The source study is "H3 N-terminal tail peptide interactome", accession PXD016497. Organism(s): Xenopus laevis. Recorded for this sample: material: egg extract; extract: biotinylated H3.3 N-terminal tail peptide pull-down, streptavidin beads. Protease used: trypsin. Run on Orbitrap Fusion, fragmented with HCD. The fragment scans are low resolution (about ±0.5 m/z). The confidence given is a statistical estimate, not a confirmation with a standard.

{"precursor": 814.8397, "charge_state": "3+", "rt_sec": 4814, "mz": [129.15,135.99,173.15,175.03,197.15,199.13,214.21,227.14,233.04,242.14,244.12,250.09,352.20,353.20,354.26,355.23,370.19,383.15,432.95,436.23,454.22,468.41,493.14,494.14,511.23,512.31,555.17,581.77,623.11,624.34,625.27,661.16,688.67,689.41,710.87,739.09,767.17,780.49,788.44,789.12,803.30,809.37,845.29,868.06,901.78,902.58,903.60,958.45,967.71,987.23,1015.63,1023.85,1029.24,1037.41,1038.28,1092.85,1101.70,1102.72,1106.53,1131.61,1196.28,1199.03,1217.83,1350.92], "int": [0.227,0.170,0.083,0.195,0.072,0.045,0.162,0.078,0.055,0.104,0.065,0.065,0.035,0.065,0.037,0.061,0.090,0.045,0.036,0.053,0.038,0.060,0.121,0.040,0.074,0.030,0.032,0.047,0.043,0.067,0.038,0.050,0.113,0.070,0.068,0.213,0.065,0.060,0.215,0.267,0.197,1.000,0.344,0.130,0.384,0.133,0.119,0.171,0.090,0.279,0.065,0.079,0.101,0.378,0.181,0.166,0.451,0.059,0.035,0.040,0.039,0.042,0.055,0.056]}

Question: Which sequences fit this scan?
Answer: QLQTGLLLVTGPLAINRIPLRR
Confidence: almost certain, 99%

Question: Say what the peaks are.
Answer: 175.03 -> y1, 688.67 -> y12 2+, 739.09 -> y13 2+, 493.14 -> y13 3+, 788.44 -> y14 2+, 845.29 -> y15 2+, 901.78 -> y16 2+, 958.45 -> y17 2+, 242.14 -> b2, 370.19 -> b3, 352.20 -> b3-H2O, 353.20 -> b3-NH3, 454.22 -> b4-NH3, 511.23 -> b5-NH3, 624.34 -> b6-NH3, 1106.53 -> b11-H2O, 214.21 -> a2, 1037.41 -> y8 or y19 2+, 512.31 -> b5-NH3 iso1

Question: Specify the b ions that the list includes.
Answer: b2 and b3.